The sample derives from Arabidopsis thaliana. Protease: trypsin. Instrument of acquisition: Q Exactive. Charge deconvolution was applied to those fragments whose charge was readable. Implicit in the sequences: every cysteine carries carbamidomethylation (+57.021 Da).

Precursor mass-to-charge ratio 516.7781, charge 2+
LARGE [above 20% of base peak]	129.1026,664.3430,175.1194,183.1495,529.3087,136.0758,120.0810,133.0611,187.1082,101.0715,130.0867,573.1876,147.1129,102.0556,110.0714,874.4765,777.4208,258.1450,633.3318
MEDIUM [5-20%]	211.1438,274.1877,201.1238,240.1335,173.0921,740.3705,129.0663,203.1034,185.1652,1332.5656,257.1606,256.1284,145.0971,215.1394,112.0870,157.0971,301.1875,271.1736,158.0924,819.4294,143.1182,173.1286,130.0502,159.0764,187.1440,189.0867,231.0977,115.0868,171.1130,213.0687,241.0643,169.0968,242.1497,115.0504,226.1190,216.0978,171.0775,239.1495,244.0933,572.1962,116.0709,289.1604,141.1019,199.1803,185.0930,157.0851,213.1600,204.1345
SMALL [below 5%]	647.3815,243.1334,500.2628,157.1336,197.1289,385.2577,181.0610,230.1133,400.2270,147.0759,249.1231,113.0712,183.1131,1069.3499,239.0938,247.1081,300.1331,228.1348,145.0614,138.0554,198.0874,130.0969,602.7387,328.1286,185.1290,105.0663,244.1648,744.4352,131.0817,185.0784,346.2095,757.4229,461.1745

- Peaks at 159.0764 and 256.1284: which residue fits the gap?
  The gap equals 97.0520 and corresponds to proline (P), which has a residue mass of 97.0528.

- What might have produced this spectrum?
  SAPIYTQPR (95%)

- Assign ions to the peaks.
  664.34 y5; 175.12 y1; 136.08 imm Y; 101.07 imm Q; 874.48 y7; 777.42 y6; 633.33 b6; 256.13 b3; 112.09 imm R-NH3; 158.09 y1-NH3; 159.08 b2; 400.23 y3; 228.13 a3; 131.08 a2

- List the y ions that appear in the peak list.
  y1, y3, y5, y6 and y7.

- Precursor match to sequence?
  Against the calculated m/z of 516.7773, the error is +1.6 ppm.